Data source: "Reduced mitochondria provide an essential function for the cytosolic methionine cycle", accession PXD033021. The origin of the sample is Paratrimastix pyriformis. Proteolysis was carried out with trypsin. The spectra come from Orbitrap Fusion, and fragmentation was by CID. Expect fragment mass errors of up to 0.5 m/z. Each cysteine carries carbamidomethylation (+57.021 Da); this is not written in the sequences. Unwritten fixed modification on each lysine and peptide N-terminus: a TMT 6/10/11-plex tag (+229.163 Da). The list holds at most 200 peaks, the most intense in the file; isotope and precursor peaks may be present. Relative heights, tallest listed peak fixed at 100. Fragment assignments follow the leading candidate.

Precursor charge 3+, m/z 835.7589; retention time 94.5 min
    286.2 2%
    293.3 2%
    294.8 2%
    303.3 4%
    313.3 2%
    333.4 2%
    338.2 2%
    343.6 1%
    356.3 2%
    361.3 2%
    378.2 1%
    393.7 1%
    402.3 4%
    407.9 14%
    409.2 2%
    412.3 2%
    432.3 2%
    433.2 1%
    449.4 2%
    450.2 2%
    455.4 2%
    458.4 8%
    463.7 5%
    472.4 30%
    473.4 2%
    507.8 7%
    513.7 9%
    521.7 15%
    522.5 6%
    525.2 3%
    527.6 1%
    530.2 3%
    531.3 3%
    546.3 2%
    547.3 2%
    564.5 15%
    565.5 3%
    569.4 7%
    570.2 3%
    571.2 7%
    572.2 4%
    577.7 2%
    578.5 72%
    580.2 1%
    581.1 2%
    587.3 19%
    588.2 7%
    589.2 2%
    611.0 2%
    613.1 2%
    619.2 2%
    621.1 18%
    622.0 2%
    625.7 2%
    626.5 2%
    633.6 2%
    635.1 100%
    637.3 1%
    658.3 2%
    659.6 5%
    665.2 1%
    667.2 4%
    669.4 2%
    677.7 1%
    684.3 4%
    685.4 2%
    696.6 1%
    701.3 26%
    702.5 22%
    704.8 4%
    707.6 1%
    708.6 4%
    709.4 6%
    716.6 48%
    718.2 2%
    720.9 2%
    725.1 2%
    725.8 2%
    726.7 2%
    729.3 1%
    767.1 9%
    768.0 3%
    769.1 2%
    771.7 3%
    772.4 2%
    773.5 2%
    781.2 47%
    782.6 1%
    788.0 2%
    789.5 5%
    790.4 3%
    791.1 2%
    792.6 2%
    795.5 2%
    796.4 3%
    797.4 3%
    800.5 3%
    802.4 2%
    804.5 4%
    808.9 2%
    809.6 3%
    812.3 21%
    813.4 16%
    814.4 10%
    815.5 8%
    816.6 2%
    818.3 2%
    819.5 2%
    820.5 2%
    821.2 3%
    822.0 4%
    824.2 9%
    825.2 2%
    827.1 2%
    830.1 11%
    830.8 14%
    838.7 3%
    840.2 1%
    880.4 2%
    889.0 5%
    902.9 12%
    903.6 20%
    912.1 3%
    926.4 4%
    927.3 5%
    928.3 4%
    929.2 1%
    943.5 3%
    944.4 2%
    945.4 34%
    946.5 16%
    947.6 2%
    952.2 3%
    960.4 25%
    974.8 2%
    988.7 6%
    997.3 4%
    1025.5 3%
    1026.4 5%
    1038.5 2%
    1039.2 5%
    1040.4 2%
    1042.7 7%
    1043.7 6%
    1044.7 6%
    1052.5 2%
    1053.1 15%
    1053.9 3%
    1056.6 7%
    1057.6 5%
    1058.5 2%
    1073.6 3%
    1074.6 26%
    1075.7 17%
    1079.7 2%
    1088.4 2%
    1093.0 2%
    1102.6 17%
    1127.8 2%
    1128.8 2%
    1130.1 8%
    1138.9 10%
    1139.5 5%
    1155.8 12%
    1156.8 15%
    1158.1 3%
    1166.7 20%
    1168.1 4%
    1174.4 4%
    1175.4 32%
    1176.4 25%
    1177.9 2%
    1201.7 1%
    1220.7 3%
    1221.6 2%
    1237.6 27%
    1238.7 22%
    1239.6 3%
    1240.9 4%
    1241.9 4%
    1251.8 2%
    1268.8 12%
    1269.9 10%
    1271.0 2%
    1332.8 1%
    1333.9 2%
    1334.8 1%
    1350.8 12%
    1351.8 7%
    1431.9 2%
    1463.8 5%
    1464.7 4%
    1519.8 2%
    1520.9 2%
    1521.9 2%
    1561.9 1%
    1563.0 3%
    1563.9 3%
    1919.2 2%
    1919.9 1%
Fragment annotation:
303.3 → y2
361.3 → b1
402.3 → y3
407.9 → b5 2+
472.4 → b6 2+
578.5 → b8 2+
587.3 → y5
635.1 → b9 2+
701.3 → y6
716.6 → b10 2+
781.2 → b11 2+
796.4 → b5-H2O
812.3 → y7-H2O
902.9 → b13 2+
943.5 → b6
944.4 → b6 isotope
945.4 → y8
946.5 → y8 isotope
960.4 → b14 2+
988.7 → b15 2+
1025.5 → b7-NH3
1042.7 → b7
1043.7 → b7 isotope
1074.6 → y9
1075.7 → y9 isotope
1155.8 → b8
1237.6 → y10
1238.7 → y10 isotope
1268.8 → b9
1269.9 → b9 isotope
1463.8 → y12
1464.7 → y12 isotope
Candidates, best first: {"MARPEEVLLYEDENGQVQR": "high"}
Mods: only the fixed ones; Calculated mass: 2504.2532 Da; Explained intensity: 47%; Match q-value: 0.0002; Neutral mass: 2504.255 Da; Stretches of unproven order: A2-E5, D12-E13, Q18-R19